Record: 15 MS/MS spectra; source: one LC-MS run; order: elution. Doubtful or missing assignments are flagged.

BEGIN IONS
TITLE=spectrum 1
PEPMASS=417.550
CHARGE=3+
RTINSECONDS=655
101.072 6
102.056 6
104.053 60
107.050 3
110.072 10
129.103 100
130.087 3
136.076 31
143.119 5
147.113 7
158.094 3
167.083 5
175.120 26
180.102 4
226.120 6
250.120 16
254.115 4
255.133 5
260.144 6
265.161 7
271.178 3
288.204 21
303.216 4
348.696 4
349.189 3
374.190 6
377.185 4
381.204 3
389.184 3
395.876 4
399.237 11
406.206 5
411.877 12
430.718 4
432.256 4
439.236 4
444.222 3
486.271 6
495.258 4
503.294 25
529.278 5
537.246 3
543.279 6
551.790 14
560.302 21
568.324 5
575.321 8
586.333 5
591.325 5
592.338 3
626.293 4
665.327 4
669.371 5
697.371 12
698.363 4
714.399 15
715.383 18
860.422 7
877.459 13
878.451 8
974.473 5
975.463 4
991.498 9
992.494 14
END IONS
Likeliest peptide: MKNYQT[-18.0106]SQIR
P(correct): 90%
Peaks accounted for: y1 175.120; y2 288.204; y4 503.294; y5 586.333; y6 714.399; y7 877.459; y7++ 439.236; y8 991.498; y9++ 560.302; b2 260.144; b3 374.190; b4 537.246; y1-NH3 158.094; y2-NH3 271.178; y3-NH3 399.237; y4-NH3 486.271; y5-H2O 568.324; y6-NH3 697.371; y6-H2O++ 348.696; y6-NH3++ 349.189; y7-NH3 860.422; y7-NH3++ 430.718; y8-NH3 974.473; y9-NH3++ 551.790; precursor-NH3+++ 411.877; Q immonium 101.072; M immonium 104.053; Y immonium 136.076

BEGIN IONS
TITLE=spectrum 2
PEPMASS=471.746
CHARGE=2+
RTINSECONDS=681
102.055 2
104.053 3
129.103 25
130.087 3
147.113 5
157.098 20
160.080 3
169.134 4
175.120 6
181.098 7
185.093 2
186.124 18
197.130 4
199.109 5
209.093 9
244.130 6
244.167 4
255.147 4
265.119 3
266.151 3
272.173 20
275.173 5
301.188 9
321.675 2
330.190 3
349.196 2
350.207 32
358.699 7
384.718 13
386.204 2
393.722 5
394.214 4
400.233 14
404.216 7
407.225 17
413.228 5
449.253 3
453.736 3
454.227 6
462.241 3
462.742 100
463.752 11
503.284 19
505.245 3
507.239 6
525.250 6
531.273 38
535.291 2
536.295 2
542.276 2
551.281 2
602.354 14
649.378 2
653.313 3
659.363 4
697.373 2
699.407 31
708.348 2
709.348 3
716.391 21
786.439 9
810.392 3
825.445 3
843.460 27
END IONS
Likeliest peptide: EPGKMQPR
P(correct): 99%
Peaks accounted for: y1 175.120; y2 272.173; y3 400.233; y4 531.273; y5 659.363; y5++ 330.190; y6 716.391; y6++ 358.699; y7++ 407.225; y2-NH3 255.147; y5-NH3++ 321.675; b2-H2O 209.093; b4-H2O 394.214; b5-H2O 525.250; b6-H2O 653.313; a1 102.055; a2 199.109; precursor-H2O++ 462.742; internal GK 186.124; internal PGKMQ 542.276; M immonium 104.053

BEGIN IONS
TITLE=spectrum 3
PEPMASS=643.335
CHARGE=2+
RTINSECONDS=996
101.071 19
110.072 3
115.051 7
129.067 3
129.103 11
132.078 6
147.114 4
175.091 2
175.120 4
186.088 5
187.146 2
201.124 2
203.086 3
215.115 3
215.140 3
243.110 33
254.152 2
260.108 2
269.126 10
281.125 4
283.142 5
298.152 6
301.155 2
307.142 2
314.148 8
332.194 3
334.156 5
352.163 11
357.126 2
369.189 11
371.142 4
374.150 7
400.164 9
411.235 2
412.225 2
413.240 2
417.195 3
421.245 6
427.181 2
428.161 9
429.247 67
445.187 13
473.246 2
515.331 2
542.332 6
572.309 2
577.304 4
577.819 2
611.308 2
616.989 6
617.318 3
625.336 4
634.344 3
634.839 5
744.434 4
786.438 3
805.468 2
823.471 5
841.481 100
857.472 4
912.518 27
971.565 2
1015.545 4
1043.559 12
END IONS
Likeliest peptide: GGQMAPTTLPGQK
P(correct): 99%
Peaks accounted for: y1 147.114; y3 332.194; y4 429.247; y5 542.332; y7 744.434; y8 841.481; y8++ 421.245; y9 912.518; y10 1043.559; b2 115.051; b3 243.110; b4 374.150; b5 445.187; y1-H2O 129.103; y4-H2O 411.235; y4-NH3 412.225; y8-H2O 823.471; y11-H2O++ 577.304; b4-NH3 357.126; b5-H2O 427.181; b5-NH3 428.161; a3 215.115; a5 417.195; internal MA-CO 175.091; internal GQ 186.088; internal TL-CO 187.146; internal MA 203.086; internal TL 215.140; internal QM 260.108; internal PGQ 283.142; internal PTTL 413.240; Q immonium 101.071

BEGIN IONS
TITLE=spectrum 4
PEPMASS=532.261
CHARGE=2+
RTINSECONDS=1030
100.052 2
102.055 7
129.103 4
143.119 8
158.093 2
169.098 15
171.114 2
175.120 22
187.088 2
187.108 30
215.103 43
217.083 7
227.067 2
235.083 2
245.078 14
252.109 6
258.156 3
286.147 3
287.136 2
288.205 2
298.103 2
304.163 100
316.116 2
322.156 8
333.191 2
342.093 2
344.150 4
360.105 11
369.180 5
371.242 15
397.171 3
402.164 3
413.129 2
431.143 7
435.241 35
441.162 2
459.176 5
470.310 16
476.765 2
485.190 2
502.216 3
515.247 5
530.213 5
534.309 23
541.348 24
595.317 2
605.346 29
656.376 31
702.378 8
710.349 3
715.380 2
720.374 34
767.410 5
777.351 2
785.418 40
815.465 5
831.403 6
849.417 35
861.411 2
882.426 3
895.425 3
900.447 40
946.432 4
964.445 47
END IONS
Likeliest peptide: no confident match

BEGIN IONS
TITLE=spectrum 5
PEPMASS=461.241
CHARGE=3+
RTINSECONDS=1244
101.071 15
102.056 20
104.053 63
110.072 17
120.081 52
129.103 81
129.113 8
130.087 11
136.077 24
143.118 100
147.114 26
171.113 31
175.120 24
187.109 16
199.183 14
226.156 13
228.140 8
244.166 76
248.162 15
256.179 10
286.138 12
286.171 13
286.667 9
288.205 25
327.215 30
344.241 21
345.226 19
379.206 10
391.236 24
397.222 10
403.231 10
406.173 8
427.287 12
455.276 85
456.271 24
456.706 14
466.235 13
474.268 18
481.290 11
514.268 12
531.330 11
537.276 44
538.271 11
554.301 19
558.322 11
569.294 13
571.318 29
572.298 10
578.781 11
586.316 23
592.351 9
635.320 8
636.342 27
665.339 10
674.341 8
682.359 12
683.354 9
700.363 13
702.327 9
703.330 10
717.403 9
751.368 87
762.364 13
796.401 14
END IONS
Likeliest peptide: RVAQMNQYFPK
P(correct): 99%
Peaks accounted for: y1 147.114; y2 244.166; y3 391.236; y4 554.301; y5 682.359; y6 796.401; b2 256.179; b3 327.215; b4 455.276; b4++ 228.140; b5 586.316; b6 700.363; y1-H2O 129.103; y1-NH3 130.087; y2-H2O 226.156; y4-NH3 537.276; y5-NH3 665.339; b5-NH3 569.294; a1 129.113; a5 558.322; internal NQY 406.173; Q immonium 101.071; M immonium 104.053; F immonium 120.081; Y immonium 136.077

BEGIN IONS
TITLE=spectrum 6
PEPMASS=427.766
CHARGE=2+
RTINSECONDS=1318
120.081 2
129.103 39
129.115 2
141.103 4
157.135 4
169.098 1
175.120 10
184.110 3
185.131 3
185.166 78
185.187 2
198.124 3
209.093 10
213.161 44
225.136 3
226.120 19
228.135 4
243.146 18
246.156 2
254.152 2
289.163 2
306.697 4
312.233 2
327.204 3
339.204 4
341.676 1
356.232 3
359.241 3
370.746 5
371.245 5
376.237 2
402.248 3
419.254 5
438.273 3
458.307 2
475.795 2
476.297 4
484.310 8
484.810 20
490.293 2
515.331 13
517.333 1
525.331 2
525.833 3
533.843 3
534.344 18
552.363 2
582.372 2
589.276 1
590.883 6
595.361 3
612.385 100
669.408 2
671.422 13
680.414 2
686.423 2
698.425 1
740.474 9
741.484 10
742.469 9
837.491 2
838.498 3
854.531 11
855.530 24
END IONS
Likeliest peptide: NKPGVLAR
P(correct): 99%
Peaks accounted for: y1 175.120; y2 246.156; y3 359.241; y4 458.307; y5 515.331; y6 612.385; y6++ 306.697; y7 740.474; y7++ 370.746; b2 243.146; b7 680.414; y6-NH3 595.361; b2-H2O 225.136; b2-NH3 226.120; precursor-NH3++ 419.254; internal PGV 254.152; internal PGVLA 438.273; R immonium 129.115

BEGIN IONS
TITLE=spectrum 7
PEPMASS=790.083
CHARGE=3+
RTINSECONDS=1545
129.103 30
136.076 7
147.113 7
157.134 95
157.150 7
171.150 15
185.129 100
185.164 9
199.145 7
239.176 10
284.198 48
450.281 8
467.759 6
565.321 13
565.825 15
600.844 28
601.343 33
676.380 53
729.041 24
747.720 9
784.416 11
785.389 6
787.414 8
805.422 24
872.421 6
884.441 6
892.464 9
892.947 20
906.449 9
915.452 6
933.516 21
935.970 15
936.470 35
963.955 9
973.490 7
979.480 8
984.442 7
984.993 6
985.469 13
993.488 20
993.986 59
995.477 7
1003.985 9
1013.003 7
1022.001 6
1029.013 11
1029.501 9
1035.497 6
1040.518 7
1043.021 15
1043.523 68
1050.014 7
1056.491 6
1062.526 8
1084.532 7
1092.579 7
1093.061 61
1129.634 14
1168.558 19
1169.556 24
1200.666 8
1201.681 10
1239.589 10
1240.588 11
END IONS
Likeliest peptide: not identified

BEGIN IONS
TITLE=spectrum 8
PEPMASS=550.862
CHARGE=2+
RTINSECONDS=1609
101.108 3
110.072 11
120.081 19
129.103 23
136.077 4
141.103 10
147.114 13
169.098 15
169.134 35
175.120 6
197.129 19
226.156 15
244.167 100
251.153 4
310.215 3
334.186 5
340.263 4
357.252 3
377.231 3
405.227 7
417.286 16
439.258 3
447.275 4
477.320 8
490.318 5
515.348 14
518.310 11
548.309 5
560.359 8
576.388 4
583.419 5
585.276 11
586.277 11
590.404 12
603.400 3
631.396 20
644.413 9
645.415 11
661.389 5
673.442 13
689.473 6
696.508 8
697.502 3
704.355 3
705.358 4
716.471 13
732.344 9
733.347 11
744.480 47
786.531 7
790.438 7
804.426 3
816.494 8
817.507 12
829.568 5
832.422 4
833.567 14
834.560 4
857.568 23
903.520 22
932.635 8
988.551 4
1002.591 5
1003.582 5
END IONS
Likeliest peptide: APVHLLLIPK
P(correct): 90%
Peaks accounted for: y1 147.114; y2 244.167; y3 357.252; y5 583.419; y6 696.508; y7 833.567; y7++ 417.286; y8 932.635; y9++ 515.348; b2 169.098; b4 405.227; b5 518.310; b6 631.396; b7 744.480; b8 857.568; y1-H2O 129.103; y2-H2O 226.156; a2 141.103; a4 377.231; a5 490.318; a6 603.400; a8 829.568; internal PV-CO 169.134; internal PV 197.129; internal HL 251.153; internal PVH 334.186; internal LLL 340.263; internal PVHL 447.275; internal HLLL 477.320; internal PVHLL 560.359; internal PVHLLL 673.442; K immonium 101.108; H immonium 110.072

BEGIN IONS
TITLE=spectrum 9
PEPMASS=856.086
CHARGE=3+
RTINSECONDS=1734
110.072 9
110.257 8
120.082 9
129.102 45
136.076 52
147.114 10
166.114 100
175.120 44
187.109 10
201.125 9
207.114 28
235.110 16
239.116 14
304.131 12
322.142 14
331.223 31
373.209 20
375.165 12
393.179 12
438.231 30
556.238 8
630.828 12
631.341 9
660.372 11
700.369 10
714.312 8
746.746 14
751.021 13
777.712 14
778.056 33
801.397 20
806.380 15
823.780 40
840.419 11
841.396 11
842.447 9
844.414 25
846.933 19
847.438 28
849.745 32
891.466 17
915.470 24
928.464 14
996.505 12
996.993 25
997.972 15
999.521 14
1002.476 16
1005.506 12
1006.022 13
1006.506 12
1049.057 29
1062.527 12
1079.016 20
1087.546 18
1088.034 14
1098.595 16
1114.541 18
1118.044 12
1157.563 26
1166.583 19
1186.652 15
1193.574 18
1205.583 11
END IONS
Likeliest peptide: YASAYYGPFREAVGSAPQFGDRR as its M+1 isotope
P(correct): 90%
Peaks accounted for: y1 175.120; y2 331.223; y2++ 166.114; y7++ 438.231; y12++ 630.828; y15++ 846.933; y18++ 1005.506; y22+++ 801.397; b2 235.110; b3 322.142; b4 393.179; b5 556.238; y17-NH3++ 915.470; y18-H2O++ 996.505; y18-NH3++ 996.993; y21-NH3++ 1157.563; b3-H2O 304.131; b4-H2O 375.165; a2 207.114; precursor-H2O+++ 849.745; F immonium 120.082; Y immonium 136.076; y15++ M+1 847.438

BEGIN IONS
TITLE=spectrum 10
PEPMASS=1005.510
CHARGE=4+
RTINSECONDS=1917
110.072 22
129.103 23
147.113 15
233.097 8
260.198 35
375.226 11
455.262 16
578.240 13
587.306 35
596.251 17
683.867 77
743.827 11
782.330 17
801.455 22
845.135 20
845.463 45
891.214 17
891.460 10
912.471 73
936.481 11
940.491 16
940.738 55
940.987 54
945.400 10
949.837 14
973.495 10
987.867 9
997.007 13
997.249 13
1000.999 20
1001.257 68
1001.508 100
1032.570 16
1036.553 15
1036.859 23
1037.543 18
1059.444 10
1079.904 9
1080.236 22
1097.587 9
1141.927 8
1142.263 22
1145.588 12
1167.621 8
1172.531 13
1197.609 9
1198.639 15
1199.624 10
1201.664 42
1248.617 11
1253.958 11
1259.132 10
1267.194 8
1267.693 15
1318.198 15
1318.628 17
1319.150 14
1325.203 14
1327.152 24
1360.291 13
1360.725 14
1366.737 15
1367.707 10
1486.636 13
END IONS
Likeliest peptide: EMPTHWYNIQADMPQLPRPPLHP[+15.9949]VT[+27.9949]GKPVGPDDLK
P(correct): 20%
Next best: EMPTHWYNIQADMPQLPRPPLHPVT[+27.9949]GKP[+15.9949]VGPDDLK - 20%
Same sequence; the site is what is uncertain.
Peaks accounted for for the first candidate: y1 147.113; y2 260.198; y3 375.226; y5 587.306; y13 1366.737; y13++ 683.867; y19++ 1032.570; y22++ 1201.664; y22+++ 801.455; y23++ 1267.194; y23+++ 845.135; y26+++ 949.837; y29+++ 1079.904; y30+++ 1141.927; y33++++ 940.491; b5 596.251; b6 782.330; b7 945.400; b8 1059.444; b9 1172.531; b12 1486.636; b12++ 743.827; b22++ 1327.152; b33+++ 1253.958; y1-H2O 129.103; b5-H2O 578.240; b22-NH3++ 1318.628; a2 233.097; precursor-H2O++++ 1000.999; precursor-NH3++++ 1001.257; H immonium 110.072; y23+++ M+1 845.463; y33++++ M+1 940.738; y33++++ M+2 940.987; precursor-NH3++++ M+1 1001.508; y29+++ M+1 1080.236; y30+++ M+1 1142.263; y23++ M+1 1267.693

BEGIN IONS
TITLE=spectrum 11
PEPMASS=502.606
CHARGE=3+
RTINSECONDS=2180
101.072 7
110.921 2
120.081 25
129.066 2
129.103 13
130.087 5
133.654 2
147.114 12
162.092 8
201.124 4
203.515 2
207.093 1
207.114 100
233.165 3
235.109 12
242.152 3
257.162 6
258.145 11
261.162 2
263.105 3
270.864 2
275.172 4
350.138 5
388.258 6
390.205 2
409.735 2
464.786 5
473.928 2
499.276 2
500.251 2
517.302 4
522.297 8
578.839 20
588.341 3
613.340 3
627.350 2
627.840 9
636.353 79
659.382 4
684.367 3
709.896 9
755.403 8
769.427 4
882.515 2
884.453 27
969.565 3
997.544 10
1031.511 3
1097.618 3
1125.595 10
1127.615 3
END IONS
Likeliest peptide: no reliable match

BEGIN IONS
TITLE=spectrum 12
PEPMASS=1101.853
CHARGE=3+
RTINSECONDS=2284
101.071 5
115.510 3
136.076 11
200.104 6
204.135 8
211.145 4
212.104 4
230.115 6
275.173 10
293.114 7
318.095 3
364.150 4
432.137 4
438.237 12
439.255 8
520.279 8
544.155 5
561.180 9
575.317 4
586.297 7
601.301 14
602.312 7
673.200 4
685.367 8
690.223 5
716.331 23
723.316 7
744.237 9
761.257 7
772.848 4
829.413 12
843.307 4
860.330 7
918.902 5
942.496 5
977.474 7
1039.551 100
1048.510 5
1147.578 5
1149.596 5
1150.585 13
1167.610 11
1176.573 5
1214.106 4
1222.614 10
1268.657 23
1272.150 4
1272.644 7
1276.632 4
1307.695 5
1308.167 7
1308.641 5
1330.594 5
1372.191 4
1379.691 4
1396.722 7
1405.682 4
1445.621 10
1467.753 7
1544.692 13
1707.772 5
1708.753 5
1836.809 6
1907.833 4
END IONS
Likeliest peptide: unassigned

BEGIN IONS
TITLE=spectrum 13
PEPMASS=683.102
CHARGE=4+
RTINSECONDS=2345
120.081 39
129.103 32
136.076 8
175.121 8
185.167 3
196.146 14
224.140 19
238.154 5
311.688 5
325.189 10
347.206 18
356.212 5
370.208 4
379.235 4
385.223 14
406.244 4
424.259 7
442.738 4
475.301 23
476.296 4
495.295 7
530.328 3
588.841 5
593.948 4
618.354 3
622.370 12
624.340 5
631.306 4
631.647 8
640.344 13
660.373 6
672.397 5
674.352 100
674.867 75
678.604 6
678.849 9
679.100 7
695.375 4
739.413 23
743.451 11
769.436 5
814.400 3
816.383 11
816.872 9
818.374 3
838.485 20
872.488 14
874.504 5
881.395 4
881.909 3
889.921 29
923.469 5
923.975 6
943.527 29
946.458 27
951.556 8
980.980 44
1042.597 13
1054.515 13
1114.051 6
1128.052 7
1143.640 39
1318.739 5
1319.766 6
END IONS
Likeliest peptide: GTLRPDVVLFEDRMSEDFFK[+27.9949]ATK
P(correct): 25%
Next best: GTLRPDVVLFEDRMSEDFFKAT[+27.9949]K - 15%
Same sequence; the site is what is uncertain.
Peaks accounted for for the first candidate: y4 475.301; y4++ 238.154; y5 622.370; y5++ 311.688; y6 769.436; y6++ 385.223; y7++ 442.738; y13++ 816.383; y14++ 889.921; y15++ 946.458; y15+++ 631.306; b6 640.344; b7 739.413; b7++ 370.208; b8 838.485; b9 951.556; b9++ 476.296; b16++ 923.469; b17++ 980.980; b18++ 1054.515; b19++ 1128.052; y1-H2O 129.103; y14-NH3++ 881.395; precursor-H2O++++ 678.604; precursor-NH3++++ 678.849; F immonium 120.081; precursor-NH3++++ M+1 679.100; b16++ M+1 923.975

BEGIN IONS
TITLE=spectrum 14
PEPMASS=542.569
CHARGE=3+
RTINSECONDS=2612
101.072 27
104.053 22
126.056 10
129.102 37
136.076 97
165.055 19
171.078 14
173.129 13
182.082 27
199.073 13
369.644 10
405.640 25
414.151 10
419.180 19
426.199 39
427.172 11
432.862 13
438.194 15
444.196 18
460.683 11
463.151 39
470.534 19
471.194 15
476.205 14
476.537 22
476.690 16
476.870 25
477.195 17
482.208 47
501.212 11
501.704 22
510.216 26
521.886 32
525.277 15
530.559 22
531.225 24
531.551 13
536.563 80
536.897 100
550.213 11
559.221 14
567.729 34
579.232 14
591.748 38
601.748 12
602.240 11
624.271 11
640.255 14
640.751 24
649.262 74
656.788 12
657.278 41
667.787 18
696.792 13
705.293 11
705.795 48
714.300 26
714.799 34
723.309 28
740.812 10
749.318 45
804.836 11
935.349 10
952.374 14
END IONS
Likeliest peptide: QSIDVMDDFLKNY + a calcium ion in place of two protons (+37.947 Da) (site open)
P(correct): 90%
Peaks accounted for: y1 182.082; y6++ 419.180; y7 952.374; y7++ 476.690; y9++ 591.748; y10++ 649.262; y11++ 705.795; y12++ 749.318; y7-NH3 935.349; y10-H2O++ 640.255; y10-NH3++ 640.751; y11-H2O++ 696.792; y12-NH3++ 740.812; b2-NH3 199.073; b4-H2O 426.199; b5-H2O 525.277; b11-H2O++ 656.788; b12-NH3++ 714.300; a1 101.072; precursor-H2O+++ 536.563; precursor-NH3+++ 536.897; M immonium 104.053; Y immonium 136.076; y7++ M+1 477.195; b12-NH3++ M+1 714.799

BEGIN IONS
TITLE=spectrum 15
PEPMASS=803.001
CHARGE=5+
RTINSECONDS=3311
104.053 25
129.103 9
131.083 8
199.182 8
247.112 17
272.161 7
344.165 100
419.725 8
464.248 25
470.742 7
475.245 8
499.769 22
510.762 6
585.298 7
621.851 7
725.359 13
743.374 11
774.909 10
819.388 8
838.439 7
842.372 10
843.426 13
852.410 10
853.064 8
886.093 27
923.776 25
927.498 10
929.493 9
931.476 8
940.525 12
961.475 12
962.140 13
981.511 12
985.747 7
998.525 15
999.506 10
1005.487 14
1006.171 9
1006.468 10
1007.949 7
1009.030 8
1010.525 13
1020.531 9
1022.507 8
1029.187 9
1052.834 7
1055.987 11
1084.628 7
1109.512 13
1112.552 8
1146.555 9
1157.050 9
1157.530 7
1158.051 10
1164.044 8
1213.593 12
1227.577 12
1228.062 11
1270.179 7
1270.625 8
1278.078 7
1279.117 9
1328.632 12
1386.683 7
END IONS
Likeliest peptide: SALQNAASIAAMILTTETLVAEKPEKEKDTGMGGGMPPM, carrying a sodium ion in place of a proton (+21.982 Da) at an undetermined site
P(correct): 40%
Peaks accounted for: y2 247.112; y3 344.165; y16++ 842.372; y19++ 1006.468; y20++ 1055.987; y23++ 1227.577; y24++ 1278.078; y24+++ 852.410; y25++ 1328.632; y25+++ 886.093; y26+++ 923.776; y27+++ 961.475; b3 272.161; b6 585.298; b8 743.374; b10 927.498; b11 998.525; b8-H2O 725.359; b9-H2O 838.439; b11-NH3 981.511; b12-NH3 1112.552; a2 131.083; M immonium 104.053

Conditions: The sample is from Desulfofundulus sp. TPOSR. Sample details: strain: TPOSR (DSM 110707); genome: GCF_011393055.1; material: cells; treatment: lactate (20 mM) as electron donor; time: mid-exponential phase. The proteins were cleaved with trypsin. The mass spectrometer used was Orbitrap Exploris 480, with HCD as the fragmentation method.